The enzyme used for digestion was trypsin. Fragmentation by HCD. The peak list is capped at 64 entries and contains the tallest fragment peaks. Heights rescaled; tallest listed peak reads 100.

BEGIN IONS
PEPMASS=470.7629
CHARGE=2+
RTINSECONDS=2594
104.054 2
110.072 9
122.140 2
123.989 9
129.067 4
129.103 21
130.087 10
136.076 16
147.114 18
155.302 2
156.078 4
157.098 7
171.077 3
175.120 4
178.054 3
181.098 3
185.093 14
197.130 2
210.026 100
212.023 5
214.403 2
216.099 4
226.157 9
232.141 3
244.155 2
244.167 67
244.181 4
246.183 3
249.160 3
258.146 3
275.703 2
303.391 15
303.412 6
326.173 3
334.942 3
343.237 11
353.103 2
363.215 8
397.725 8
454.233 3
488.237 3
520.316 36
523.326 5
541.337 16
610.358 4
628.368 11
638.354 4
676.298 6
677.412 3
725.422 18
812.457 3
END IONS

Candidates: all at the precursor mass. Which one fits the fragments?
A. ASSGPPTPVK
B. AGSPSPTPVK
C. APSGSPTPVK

Option B, AGSPSPTPVK. b and y ions matched in the spectrum: 4 for A, 10 for B and 5 for C.

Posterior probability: 99%
Annotation:
129.103: y_1-H2O
725.422: y_7
147.114: y_1
541.337: y_5
343.237: y_3
628.368: y_6
130.087: y_1-NH3
397.725: y_8-H2O^2
363.215: y_7^2
523.326: y_5-H2O
216.099: b_3
610.358: y_6-H2O
129.067: b_2
246.183: y_2
812.457: y_8